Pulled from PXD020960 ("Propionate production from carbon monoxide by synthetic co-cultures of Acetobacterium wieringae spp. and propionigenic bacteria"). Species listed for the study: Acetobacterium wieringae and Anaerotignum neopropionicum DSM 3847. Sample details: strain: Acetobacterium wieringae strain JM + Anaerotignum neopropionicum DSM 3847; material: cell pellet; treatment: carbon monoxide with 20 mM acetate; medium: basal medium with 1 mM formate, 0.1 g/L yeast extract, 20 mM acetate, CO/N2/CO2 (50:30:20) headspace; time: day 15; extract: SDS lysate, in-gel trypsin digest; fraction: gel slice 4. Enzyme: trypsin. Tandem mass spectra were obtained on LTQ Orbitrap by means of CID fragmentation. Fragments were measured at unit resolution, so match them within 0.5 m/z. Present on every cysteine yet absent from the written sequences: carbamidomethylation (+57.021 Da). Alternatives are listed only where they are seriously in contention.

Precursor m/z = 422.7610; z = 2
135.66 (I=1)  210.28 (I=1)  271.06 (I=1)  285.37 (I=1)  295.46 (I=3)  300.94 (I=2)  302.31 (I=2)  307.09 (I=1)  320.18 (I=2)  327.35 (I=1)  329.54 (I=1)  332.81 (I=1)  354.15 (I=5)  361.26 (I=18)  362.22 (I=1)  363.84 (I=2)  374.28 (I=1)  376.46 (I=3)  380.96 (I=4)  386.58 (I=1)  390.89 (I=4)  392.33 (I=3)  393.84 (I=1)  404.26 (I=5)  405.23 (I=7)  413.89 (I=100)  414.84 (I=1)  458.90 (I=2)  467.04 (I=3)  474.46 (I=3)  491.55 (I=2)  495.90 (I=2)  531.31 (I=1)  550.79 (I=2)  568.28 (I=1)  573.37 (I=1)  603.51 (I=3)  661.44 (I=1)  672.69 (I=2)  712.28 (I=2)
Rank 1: QLEITLK [fair]
Neutral mass: 843.507 Da
Ion assignments:
b3-17 354.15
y3 361.26
y3 isotope 362.22
precursor-18(2+) 413.89
y4 474.46
y5 603.51